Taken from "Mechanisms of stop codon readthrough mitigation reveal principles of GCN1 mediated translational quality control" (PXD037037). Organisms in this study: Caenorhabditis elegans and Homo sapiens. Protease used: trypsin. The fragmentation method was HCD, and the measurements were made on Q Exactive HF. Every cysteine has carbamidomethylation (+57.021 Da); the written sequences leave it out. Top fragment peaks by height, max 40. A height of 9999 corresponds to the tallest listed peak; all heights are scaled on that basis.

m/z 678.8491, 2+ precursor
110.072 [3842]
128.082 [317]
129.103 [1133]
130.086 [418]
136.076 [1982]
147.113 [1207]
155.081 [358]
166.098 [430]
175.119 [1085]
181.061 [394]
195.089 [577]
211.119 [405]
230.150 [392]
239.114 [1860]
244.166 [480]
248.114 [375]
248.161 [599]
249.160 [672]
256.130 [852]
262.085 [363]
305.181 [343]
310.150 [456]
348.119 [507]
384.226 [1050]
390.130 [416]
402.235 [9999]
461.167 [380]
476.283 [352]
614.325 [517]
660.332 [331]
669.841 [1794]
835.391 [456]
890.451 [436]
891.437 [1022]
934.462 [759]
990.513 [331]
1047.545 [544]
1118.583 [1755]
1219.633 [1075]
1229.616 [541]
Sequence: HTALVQNETSTR - 99%
Chemical formula: C55H93N19O21
Calculated monoisotopic mass: 1355.6793 Da
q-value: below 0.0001
Organism: Caenorhabditis elegans
Measured neutral mass: 1355.684 Da
Order taken from the database: Q6-T11
Annotated peaks: imm. H (110.07); y1 (175.12); a2 (211.12); b2 (239.11); b3 (310.15); p-18^2+ (669.84); y7 (835.39); y8 (934.46); y9 (1047.55); y10 (1118.58); y11 (1219.63)